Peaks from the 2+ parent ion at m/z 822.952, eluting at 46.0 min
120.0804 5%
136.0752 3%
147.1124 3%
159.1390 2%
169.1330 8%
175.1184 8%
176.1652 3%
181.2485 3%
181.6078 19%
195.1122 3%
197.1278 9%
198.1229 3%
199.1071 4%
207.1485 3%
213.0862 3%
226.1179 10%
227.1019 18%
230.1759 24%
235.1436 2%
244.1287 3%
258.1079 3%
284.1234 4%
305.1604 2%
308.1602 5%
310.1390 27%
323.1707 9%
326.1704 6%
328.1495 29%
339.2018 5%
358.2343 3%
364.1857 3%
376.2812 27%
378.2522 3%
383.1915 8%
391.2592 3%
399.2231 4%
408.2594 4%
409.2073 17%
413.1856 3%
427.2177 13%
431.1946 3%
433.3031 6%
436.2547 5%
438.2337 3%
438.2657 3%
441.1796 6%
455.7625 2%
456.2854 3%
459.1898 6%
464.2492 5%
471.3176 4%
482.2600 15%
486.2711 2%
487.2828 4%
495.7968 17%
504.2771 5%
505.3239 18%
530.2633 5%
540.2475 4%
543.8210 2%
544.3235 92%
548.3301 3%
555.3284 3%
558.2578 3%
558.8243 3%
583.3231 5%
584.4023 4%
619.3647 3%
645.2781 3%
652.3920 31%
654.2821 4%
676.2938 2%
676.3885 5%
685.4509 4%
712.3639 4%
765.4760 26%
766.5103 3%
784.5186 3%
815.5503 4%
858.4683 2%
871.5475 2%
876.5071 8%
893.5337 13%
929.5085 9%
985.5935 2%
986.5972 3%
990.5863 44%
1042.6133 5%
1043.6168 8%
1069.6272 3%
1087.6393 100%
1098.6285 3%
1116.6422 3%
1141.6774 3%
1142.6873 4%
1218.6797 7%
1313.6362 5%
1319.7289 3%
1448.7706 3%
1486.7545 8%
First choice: VPETMPPQLFEK(+229.16) - 99%
Calculated monoisotopic mass: 1643.8796 Da | Explained intensity: 69% | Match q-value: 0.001 | Taxon: Escherichia coli | Measured neutral mass: 1643.889 Da | Residues whose order the peaks leave open: V1-P2
Assigned peaks:
| m/z | ion |
|---|---|
| 1087.6393 | y7 |
| 544.3235 | y7^2 |
| 990.5863 | y6 |
| 652.3920 | y3 |
| 328.1495 | internal-PET |
| 376.2812 | y1 |
| 310.1390 | internal-PET-H2O |
| 765.4760 | y4 |
| 505.3239 | y2 |
| 227.1019 | internal-PE |
| 409.2073 | b4-H2O |
| 495.7968 | y6^2 |
| 427.2177 | b4 |
| 893.5337 | y5 |
| 226.1179 | internal-PQ |
| 197.1278 | b2 |
| 323.1707 | internal-PPQ |
| 169.1330 | a2 |
| 876.5071 | y5-NH3 |
| 1218.6797 | y8 |
| 326.1704 | b3 |
| 459.1898 | internal-PETM |
| 308.1602 | b3-H2O |
| 339.2018 | internal-PQL |
| 436.2547 | internal-PPQL |
| 120.0804 | imm(F) |
| 530.2633 | a5 |
| 583.3231 | internal-PPQLF |
| 487.2828 | y6-NH3^2 |
| 399.2231 | a4 |
| 540.2475 | b5-H2O |
| 199.1071 | internal-PE-CO |
| 1069.6272 | y7-H2O |
| 1319.7289 | y9 |
| 1448.7706 | y10 |
| 558.2578 | b5 |
| 198.1229 | internal-PQ-CO |
| 195.1122 | internal-PP |
| 486.2711 | internal-PQLF |

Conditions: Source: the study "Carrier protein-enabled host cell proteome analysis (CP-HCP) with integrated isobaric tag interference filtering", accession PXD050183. The sample is from Escherichia coli. Sample conditions: strain: DH5-alpha; material: cell lysate digest; medium: LB broth. The digestion used trypsin. Fragmentation: HCD; instrument: Orbitrap Fusion.